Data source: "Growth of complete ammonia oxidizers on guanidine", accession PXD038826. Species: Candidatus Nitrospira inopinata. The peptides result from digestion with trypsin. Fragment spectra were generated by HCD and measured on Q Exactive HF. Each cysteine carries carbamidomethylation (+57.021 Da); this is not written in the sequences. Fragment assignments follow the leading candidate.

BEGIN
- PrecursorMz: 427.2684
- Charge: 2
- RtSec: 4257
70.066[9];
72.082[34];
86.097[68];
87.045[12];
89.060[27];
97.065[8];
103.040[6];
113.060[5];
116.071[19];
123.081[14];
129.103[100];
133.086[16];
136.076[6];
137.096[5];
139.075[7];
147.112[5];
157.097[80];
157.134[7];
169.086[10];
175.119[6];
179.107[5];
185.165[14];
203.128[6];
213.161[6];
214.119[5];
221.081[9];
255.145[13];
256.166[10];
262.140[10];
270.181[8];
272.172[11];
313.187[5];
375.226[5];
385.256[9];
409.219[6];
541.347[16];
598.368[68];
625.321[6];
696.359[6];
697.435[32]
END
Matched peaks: 70.07: immonium P, 72.08: immonium V, 86.10: immonium L/I, 129.10: a1, 157.10: b1, 175.12: y1, 185.17: int VI-CO, 213.16: int VI, 214.12: int VGG, 255.15: y2-NH3, 256.17: b2, 270.18: int GVI, 272.17: y2, 313.19: b3, 385.26: y3, 541.35: y5, 598.37: y6, 697.44: y7
Candidate: [Carbamyl]-IVGGVIPR
Estimated probability: 0.90
Mods: carbamylation on the N-terminus
Molecular formula: C38H68N12O10
Precursor mass error: +4.8 ppm
Explained intensity: 71%
Protein: Elongation factor G (fusA, A0A0S4KT37)
Stretches of unproven order: G4-V5